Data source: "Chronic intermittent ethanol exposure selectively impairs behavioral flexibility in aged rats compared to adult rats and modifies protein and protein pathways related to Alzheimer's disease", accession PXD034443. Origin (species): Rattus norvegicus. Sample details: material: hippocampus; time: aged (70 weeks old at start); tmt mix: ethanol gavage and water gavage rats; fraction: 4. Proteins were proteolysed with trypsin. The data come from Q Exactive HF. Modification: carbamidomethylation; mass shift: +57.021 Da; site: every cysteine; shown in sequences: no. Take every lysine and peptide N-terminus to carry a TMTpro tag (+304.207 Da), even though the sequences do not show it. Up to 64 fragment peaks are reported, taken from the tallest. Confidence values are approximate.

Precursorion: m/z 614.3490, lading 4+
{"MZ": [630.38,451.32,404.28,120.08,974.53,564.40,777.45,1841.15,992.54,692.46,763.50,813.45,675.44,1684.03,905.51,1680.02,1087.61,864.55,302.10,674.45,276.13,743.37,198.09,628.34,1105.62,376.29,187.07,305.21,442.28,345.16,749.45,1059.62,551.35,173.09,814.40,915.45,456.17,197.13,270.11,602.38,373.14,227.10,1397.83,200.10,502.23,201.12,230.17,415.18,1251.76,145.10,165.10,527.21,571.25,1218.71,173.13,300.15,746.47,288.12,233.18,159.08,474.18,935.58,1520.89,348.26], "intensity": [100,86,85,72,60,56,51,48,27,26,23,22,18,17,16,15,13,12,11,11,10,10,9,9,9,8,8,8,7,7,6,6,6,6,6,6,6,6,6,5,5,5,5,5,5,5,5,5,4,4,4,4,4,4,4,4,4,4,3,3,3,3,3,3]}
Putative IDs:
1. VPEFQSLIGEDATAQLK (very strong)
Elemental formula: C98[13C]14H182N22[15N]4O34
Calculated monoisotopic mass: 2453.3663 Da
Mass error: +0.2 ppm
Bond coverage: 13 of 16
Taxon: Rattus norvegicus
Measured neutral mass: 2453.367 Da
Residues whose order the peaks leave open: P2-E3, G9-D11
Fragment matches: {"451.32": "y1 +K", "564.40": "y2 +L", "692.46": "y3 +Q", "763.50": "y4 +A", "864.55": "y5 +T", "935.58": "y6 +A", "404.28": "b1 +V", "630.38": "b3 +PE", "777.45": "b4 +F", "905.51": "b5 +Q", "992.54": "b6 +S", "1105.62": "b7 +L", "1218.71": "b8 +I", "674.45": "y3-H2O", "675.44": "y3-NH3", "746.47": "y4-NH3", "974.53": "b6-H2O", "1087.61": "b7-H2O", "376.29": "a1", "602.38": "a3", "749.45": "a4", "145.10": "internal AT-CO", "159.08": "internal GE-CO", "173.09": "internal AT", "173.13": "internal SL-CO", "187.07": "internal GE", "200.10": "internal AQ", "201.12": "internal SL", "227.10": "internal PE", "270.11": "internal DAT-H2O", "276.13": "internal FQ", "288.12": "internal DAT", "302.10": "internal GED", "373.14": "internal GEDA", "415.18": "internal IGED", "502.23": "internal PEFQ", "120.08": "imm. F", "305.21": "intact tag"}